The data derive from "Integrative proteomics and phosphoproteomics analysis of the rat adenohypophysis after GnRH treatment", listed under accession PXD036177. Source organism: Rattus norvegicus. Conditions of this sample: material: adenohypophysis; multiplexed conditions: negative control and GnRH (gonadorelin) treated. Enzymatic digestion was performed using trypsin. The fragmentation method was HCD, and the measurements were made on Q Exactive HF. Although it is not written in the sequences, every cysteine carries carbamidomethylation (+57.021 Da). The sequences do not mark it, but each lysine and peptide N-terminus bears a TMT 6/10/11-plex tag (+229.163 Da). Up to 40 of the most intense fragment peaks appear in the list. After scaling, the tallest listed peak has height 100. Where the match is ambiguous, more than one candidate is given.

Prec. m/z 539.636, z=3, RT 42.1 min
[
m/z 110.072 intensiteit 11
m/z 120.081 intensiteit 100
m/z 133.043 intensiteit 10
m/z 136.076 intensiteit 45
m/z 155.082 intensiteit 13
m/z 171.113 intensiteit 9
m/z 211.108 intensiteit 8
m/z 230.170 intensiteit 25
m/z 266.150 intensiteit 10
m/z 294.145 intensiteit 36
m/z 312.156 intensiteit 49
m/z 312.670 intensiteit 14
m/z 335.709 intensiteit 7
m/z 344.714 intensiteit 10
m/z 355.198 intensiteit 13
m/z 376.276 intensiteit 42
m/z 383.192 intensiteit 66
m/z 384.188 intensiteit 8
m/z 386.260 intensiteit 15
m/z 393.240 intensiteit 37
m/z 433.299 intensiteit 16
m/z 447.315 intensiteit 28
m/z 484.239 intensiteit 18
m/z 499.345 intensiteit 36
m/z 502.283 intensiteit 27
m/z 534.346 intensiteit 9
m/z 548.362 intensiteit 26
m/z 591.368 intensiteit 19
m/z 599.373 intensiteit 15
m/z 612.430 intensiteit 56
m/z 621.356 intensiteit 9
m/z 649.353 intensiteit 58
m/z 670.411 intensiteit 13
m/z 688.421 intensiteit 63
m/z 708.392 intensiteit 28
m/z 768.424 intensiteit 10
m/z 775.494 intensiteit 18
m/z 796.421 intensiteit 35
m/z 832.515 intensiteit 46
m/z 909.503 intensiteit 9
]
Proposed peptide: GSQFFICTAK
Estimated confidence: 0.99
Modified residues: only the fixed ones
Molecular formula: C68[13C]8H119N15[15N]2O19S
Calculated mass: 1615.8798 Da
Residues the ladder does not order: G1-Q3
Interpreted peaks:
[
m/z 110.072 intensiteit 11 (unknown)
m/z 120.081 intensiteit 100 (imm F)
m/z 133.043 intensiteit 10 (imm C(cam))
m/z 136.076 intensiteit 45 (unknown)
m/z 155.082 intensiteit 13 (unknown)
m/z 171.113 intensiteit 9 (unknown)
m/z 211.108 intensiteit 8 (unknown)
m/z 230.170 intensiteit 25 (cleaved tag)
m/z 266.150 intensiteit 10 (unknown)
m/z 294.145 intensiteit 36 (unknown)
m/z 312.156 intensiteit 49 (unknown)
m/z 312.670 intensiteit 14 (unknown)
m/z 335.709 intensiteit 7 (unknown)
m/z 344.714 intensiteit 10 (unknown)
m/z 355.198 intensiteit 13 (unknown)
m/z 376.276 intensiteit 42 (y1)
m/z 383.192 intensiteit 66 (unknown)
m/z 384.188 intensiteit 8 (unknown)
m/z 386.260 intensiteit 15 (unknown)
m/z 393.240 intensiteit 37 (unknown)
m/z 433.299 intensiteit 16 (unknown)
m/z 447.315 intensiteit 28 (y2)
m/z 484.239 intensiteit 18 (unknown)
m/z 499.345 intensiteit 36 (unknown)
m/z 502.283 intensiteit 27 (b3)
m/z 534.346 intensiteit 9 (unknown)
m/z 548.362 intensiteit 26 (y3)
m/z 591.368 intensiteit 19 (unknown)
m/z 599.373 intensiteit 15 (unknown)
m/z 612.430 intensiteit 56 (unknown)
m/z 621.356 intensiteit 9 (a4)
m/z 649.353 intensiteit 58 (b4)
m/z 670.411 intensiteit 13 (unknown)
m/z 688.421 intensiteit 63 (unknown)
m/z 708.392 intensiteit 28 (y4)
m/z 768.424 intensiteit 10 (a5)
m/z 775.494 intensiteit 18 (unknown)
m/z 796.421 intensiteit 35 (b5)
m/z 832.515 intensiteit 46 (unknown)
m/z 909.503 intensiteit 9 (b6)
]